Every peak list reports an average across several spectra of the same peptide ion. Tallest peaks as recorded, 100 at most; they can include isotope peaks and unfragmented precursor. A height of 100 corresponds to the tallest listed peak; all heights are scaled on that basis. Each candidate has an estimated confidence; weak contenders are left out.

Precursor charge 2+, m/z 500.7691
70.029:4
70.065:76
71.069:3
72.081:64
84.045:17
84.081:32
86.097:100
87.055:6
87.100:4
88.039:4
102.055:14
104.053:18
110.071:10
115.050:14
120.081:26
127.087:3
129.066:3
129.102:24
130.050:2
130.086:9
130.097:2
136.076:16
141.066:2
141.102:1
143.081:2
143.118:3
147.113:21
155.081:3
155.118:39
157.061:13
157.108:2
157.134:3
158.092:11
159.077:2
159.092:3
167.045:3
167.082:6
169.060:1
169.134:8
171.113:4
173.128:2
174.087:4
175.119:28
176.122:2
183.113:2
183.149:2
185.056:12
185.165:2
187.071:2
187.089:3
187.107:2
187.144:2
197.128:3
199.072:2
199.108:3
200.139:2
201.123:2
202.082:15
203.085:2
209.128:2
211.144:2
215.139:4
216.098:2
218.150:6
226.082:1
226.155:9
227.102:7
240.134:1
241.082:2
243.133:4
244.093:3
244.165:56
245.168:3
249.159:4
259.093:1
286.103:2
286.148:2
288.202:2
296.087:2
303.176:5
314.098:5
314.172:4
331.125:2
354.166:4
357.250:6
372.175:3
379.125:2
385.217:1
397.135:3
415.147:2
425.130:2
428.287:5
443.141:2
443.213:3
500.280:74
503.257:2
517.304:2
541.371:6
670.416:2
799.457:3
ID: SNEELALPK
Reliability: 99%
Chemical formula: C43H73N11O16
Monoisotopic mass: 999.5237 Da
Explained intensity: 49%
From protein: S-ribosylhomocysteine lyase (luxS, P45578)
Species: Escherichia coli
Order not fixed by the main ion series: S1-N2
Fragment assignments:
70.065: immonium P
71.069: immonium P M+1
84.045: immonium E-H2O
84.081: immonium K-NH3
86.097: immonium L/I
87.055: immonium N
87.100: immonium L/I M+1
102.055: immonium E
129.102: y1-H2O+
130.086: y1-NH3+
147.113: y1+
174.087: a2+
185.056: b2-NH3+
202.082: b2+
203.085: b2+ M+1
226.155: y2-H2O+
244.165: y2+
245.168: y2+ M+1
314.098: b3-NH3+
314.172: int(ELA)
331.125: b3+
354.166: int(EEL-H2O)
357.250: y3+
372.175: int(EEL)
428.287: y4+
443.141: b4-NH3+
443.213: int(EELA)
541.371: y5+
670.416: y6+
799.457: y7+

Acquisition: The sample was obtained from Escherichia coli. Peptides were fragmented with HCD.